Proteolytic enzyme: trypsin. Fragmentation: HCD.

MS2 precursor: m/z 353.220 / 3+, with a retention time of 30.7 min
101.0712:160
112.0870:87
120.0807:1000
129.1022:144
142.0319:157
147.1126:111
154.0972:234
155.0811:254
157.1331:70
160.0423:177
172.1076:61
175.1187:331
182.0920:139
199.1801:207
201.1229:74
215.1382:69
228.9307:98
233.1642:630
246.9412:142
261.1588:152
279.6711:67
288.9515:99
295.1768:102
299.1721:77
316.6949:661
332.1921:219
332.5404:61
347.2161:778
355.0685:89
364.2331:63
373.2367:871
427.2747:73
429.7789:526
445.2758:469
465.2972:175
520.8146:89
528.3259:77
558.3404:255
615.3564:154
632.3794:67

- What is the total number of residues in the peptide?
  9 residues in total.

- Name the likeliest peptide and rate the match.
  QALLSTIRR
Conf.: firm

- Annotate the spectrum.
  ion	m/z
y1	175.1187
y5	632.3794
y5++	316.6949
y6++	373.2367
y7++	429.7789
y8++	465.2972
y3-NH3	427.2747
y4-NH3	528.3259
y5-NH3	615.3564
y6-H2O++	364.2331
b2-H2O	182.0920
b3-H2O	295.1768
a1	101.0712
a2	172.1076
prec-H2O+++	347.2161
int(LS)	201.1229
int(TI)	215.1382
immonium R-NH3	112.0870

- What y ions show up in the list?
  y1, y5, y6, y7 and y8.

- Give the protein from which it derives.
  Dynein axonemal heavy chain 17 (DNAH17, Q9UFH2), residues 1071 to 1079.

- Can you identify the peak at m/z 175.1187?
  The annotation at m/z 175.1187 is y1, which stands for the last residue (R), charge 1+.